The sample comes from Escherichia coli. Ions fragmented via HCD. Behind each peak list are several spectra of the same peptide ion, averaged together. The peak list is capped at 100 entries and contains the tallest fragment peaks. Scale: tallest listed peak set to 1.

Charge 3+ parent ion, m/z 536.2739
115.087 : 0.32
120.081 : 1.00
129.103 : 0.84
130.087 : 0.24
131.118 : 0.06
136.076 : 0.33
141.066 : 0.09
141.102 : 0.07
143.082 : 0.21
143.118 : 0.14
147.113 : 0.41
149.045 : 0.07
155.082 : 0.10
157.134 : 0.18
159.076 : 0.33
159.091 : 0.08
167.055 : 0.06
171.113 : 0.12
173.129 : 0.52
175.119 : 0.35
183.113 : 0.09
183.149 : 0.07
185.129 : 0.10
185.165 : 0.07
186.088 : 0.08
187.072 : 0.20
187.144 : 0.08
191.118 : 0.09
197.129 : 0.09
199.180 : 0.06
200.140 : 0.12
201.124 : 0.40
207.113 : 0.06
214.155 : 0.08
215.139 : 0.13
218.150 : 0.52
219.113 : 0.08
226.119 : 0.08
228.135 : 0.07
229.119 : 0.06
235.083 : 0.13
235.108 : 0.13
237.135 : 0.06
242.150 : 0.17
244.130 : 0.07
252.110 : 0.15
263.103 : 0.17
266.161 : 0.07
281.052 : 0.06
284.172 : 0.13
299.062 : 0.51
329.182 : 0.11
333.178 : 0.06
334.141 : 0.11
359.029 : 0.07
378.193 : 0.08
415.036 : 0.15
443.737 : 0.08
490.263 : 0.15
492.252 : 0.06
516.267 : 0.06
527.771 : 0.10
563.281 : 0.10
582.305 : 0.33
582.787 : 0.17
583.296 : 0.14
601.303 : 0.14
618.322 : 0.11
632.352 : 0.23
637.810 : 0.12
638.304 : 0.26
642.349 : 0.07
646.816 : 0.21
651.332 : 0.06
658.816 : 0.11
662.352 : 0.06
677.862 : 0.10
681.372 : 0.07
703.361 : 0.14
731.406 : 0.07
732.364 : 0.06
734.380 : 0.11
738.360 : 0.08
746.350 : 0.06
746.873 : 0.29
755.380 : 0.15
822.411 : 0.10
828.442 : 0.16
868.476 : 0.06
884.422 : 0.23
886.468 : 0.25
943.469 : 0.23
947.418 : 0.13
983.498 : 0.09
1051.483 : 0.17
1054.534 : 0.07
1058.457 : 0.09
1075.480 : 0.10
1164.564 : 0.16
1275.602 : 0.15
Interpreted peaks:
* 147.113 = y1
* 218.150 = y2
* 333.178 = y3
* 822.411 = y7
* 1051.483 = y9
* 1164.564 = y10
* 582.787 = y10(2+)
* 201.124 = b2
* 129.103 = y1-H2O
* 130.087 = y1-NH3
* 200.140 = y2-H2O
* 1275.602 = y11-H2O
* 638.304 = y11-H2O(2+)
* 738.360 = y13-H2O(2+)
* 183.113 = b2-H2O
* 173.129 = a2
* 334.141 = internal FDA
* 120.081 = F immonium
* 583.296 = y10(2+) M+1
Assignment: ISIQ[Deamidated]LNDGREFDAK
Conf.: confident, 99%
Modifications: deamidation on Q4 | Monoisotopic mass: 1605.7999 Da | Explained intensity: 35% | Bond coverage: 7 of 13 | From protein: Periplasmic pH-dependent serine endoprotease DegQ (degQ, P39099) | Position in protein: 117-130 | Species: Escherichia coli